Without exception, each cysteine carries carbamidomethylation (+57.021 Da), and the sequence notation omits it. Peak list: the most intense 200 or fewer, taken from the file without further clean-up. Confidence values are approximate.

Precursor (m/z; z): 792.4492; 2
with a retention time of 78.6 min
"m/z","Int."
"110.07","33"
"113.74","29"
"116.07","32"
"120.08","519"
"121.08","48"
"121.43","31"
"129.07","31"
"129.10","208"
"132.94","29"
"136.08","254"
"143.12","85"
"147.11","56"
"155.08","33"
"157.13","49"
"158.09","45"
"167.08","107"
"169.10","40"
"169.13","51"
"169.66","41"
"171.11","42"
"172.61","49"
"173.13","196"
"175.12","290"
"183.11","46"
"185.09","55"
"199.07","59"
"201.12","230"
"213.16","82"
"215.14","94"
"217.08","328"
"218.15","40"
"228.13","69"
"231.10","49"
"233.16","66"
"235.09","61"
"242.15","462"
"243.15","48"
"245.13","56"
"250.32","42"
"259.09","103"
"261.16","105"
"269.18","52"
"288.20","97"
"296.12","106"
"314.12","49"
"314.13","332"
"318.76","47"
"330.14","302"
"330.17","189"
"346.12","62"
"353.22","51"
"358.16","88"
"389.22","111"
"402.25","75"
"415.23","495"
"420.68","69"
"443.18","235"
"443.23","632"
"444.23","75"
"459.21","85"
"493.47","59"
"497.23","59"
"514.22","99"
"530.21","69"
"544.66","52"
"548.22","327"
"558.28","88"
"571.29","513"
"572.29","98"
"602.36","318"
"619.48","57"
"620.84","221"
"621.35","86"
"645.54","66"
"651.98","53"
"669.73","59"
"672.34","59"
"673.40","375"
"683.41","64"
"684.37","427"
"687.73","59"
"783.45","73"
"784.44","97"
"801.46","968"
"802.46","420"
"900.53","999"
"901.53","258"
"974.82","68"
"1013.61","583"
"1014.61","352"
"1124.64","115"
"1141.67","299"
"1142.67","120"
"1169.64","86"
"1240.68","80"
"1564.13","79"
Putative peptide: [-17.0265]-QAFLQLVQASLNLR [very high]
Chemical formula: C72H118N20O20; Calculated mass: 1582.8831 Da; Backbone bonds with an ion: 10 of 13; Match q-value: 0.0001; Protein: DNA replication and repair protein RecF (recF, B5Y9T1); Protein positions: 190-203; Neutral mass: 1582.884 Da
Marked peaks:
900.53: y(8)
801.46: y(7)
443.23: b(4)
1013.61: y(9)
120.08: F immonium
571.29: b(5)
415.23: a(4)
242.15: internal-LQ
684.37: b(6)
802.46: y(7) 13C
673.40: y(6)
1014.61: y(9) 13C
602.36: y(5)
330.14: b(3)
1141.67: y(10)
175.12: y(1)
901.53: y(8) 13C
201.12: internal-SL
173.13: internal-SL-28
1142.67: y(10) 13C
1124.64: y(10)-17
389.22: internal-FLQ
261.16: internal-FL
572.29: b(5) 13C
784.44: y(7)-17
288.20: y(2)
213.16: internal-LV
402.25: y(3)
444.23: b(4) 13C
228.13: internal-VQ
233.16: internal-FL-28
121.08: F immonium 13C
243.15: internal-LQ 13C
183.11: internal-SL-18
158.09: y(1)-17
155.08: a(2)

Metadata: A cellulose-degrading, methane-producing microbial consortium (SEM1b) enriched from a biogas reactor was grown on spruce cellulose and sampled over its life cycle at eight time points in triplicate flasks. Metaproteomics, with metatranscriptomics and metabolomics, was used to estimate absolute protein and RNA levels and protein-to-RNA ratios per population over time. Sample details: organism: SEM1b microbial consortium (Ruminiclostridium thermocellum, Coprothermobacter proteolyticus, Methanothermobacter thermautotrophicus and others); material: cells from culture; medium: spruce cellulose medium; time: 13 h. Protein cleavage by trypsin. Fragmentation by HCD; spectra measured on Q Exactive.